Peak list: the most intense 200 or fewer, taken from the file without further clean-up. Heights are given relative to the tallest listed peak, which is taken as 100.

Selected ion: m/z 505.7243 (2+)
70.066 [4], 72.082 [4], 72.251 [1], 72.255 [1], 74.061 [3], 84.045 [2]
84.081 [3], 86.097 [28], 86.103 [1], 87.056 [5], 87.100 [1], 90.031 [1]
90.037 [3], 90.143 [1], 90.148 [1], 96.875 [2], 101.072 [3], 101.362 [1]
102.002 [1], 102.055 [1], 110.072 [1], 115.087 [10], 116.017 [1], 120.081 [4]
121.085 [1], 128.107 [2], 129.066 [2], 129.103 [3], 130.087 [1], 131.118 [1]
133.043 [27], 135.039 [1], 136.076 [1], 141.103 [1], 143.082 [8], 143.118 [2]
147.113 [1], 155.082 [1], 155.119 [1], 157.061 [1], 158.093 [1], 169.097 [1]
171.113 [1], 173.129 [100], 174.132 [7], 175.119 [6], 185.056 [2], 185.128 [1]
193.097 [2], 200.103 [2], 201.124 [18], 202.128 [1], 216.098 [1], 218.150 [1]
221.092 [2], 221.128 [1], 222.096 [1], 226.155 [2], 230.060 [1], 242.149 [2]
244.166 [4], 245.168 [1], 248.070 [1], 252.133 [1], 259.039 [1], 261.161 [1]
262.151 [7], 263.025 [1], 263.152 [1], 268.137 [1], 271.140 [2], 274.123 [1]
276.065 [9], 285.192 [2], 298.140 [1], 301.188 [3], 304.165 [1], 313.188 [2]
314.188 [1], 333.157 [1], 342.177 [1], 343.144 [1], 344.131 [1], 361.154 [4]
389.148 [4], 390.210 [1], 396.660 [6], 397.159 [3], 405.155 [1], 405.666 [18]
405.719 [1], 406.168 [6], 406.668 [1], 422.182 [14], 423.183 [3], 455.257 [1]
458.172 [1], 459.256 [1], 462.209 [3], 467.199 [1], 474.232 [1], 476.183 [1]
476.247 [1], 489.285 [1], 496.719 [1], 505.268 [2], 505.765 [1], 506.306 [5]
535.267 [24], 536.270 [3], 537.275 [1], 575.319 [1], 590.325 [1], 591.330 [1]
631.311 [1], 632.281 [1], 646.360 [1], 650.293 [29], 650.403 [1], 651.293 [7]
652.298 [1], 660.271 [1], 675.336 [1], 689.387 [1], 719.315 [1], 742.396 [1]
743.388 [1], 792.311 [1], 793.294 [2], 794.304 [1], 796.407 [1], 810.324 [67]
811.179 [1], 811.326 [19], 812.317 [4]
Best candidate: SLC(cam)DLC(cam)SR
Confidence in the match: firm, 99%
Not ruled out: none in contention
Modifications: carbamidomethylation on C3 and carbamidomethylation on C6
Molecular formula: C38H67N13O15S2
Theoretical neutral mass: 1009.4321 Da
Cleavages seen: 7 of 7
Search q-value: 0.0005
Neutral mass: 1009.434 Da
Order not shown by the fragments: none
Interpreted peaks: 86.10 [imm L/I] | 87.10 [imm L/I 13C] | 133.04 [imm C(cam)] | 158.09 [y1-NH3+] | 173.13 [a2+] | 174.13 [a2+ 13C] | 175.12 [y1+] | 201.12 [b2+] | 202.13 [b2+ 13C] | 230.06 [int. C(cam)S-H2O] | 248.07 [int. C(cam)S] | 262.15 [y2+] | 263.15 [y2+ 13C] | 268.14 [y4++] | 274.12 [int. LC(cam)] | 276.07 [int. C(cam)D] | 333.16 [a3+] | 343.14 [b3-H2O+] | 361.15 [b3+] | 389.15 [int. LC(cam)D] | 396.66 [y6-H2O++] | 397.16 [y6-H2O++ 13C] | 405.16 [y3-NH3+] | 405.67 [y6++] | 406.17 [y6++ 13C] | 406.67 [y6++ 13C2] | 422.18 [y3+] | 423.18 [y3+ 13C] | 458.17 [b4-H2O+] | 462.21 [y7++] | 476.18 [b4+] | 496.72 [prec-H2O++] | 535.27 [y4+] | 536.27 [y4+ 13C] | 537.28 [y4+ 13C2] | 632.28 [y5-H2O+] | 650.29 [y5+] | 651.29 [y5+ 13C] | 652.30 [y5+ 13C2] | 792.31 [y6-H2O+] | 793.29 [y6-NH3+] | 794.30 [y6-NH3+ 13C] | 810.32 [y6+] | 811.33 [y6+ 13C]

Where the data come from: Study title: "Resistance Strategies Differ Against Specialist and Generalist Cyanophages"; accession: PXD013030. Recorded for this sample: organism: Synechococcus; treatment: cyanophage infection. Protease: trypsin. Acquired on Q Exactive with HCD.